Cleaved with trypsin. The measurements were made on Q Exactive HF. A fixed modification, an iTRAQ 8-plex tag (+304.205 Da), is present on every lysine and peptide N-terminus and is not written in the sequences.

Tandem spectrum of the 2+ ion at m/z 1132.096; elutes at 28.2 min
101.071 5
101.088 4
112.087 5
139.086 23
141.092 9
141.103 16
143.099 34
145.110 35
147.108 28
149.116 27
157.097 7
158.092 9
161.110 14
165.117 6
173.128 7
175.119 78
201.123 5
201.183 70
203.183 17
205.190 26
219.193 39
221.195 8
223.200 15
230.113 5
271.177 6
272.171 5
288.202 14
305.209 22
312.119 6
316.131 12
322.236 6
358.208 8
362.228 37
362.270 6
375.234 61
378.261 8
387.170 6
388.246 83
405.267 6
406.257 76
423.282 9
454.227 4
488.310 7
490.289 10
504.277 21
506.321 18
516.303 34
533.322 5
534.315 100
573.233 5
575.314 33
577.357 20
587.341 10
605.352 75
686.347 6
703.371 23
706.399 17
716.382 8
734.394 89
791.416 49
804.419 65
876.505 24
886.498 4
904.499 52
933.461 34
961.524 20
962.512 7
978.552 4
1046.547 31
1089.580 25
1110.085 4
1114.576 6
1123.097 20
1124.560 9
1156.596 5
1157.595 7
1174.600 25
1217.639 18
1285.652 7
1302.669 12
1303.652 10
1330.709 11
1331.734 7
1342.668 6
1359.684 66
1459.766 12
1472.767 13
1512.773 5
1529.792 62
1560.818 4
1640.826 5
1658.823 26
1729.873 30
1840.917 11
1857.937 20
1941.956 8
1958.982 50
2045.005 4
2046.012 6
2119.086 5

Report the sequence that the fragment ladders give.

The 2+ precursor at m/z 1132.096 corresponds to a neutral mass of 2262.177 Da.

Start at 19.018 (water plus a proton) and follow the y series from the C-terminus:
y1 175.119: +156.101 = R
y2 288.202: +113.083 = L/I
y3 375.234: +87.032 = S
y4 504.277: +129.043 = E
y5 575.314: +71.037 = A
y6 703.371: +128.057 = Q
y7 804.419: +101.048 = T
y8 933.461: +129.042 = E
y9 1046.547: +113.086 = L/I
y10 1174.600: +128.053 = Q
y11 1302.669: +128.069 = Q
y12 1359.684: +57.015 = G
y13 1472.767: +113.083 = L/I
y14 1529.792: +57.025 = G
y15 1658.823: +129.031 = E
y16 1729.873: +71.050 = A
y17 1857.937: +128.064 = Q
Delta (MH+ - last y): 405.25 = T with the terminal +304.21

b ions, from the N-terminus, starting at a proton (1.007):
b1 406.257: +405.250 = T with the terminal +304.21
b2 534.315: +128.058 = Q
b3 605.352: +71.037 = A
b4 734.394: +129.042 = E
b5 791.416: +57.022 = G
b6 904.499: +113.083 = L/I
b7 961.524: +57.025 = G
b8 1089.580: +128.056 = Q
b9 1217.639: +128.059 = Q
b10 1330.709: +113.070 = L/I
b11 1459.766: +129.057 = E
b12 1560.818: +101.052 = T

The spectrum is assigned to TQAEGLGQQLETQAESIR, calculated mass 2262.176 Da. These steps cannot tell L from I.

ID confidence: 0.99
Peak annotations:
immonium Q 101.071
immonium R-NH3 112.087
y1-NH3 158.092
internal-SI-CO 173.128
y1 175.119
internal-SI 201.123
internal-TQ 230.113
y2-NH3 271.177
y2 288.202
whole tag 305.209
y3-NH3 358.208
y3 375.234
a1 378.261
b1 406.257
y4 504.277
a2 506.321
b2-H2O 516.303
b2 534.315
y5 575.314
a3 577.357
b3-H2O 587.341
b3 605.352
y6-NH3 686.347
y6 703.371
a4 706.399
b4-H2O 716.382
b4 734.394
b5 791.416
y7 804.419
a6 876.505
b6-H2O 886.498
b6 904.499
y8 933.461
b7 961.524
y9 1046.547
b8 1089.580
parent-H2O(2+) 1123.097
y10-H2O 1156.596
y10-H2O+i 1157.595
y10 1174.600
b9 1217.639
y11-NH3 1285.652
y11 1302.669
b10 1330.709
y12-NH3 1342.668
y12 1359.684
b11 1459.766
y13 1472.767
y14-NH3 1512.773
y14 1529.792
b12 1560.818
y15-H2O 1640.826
y15 1658.823
y16 1729.873
y17-NH3 1840.917
y17 1857.937
b16-NH3 1958.982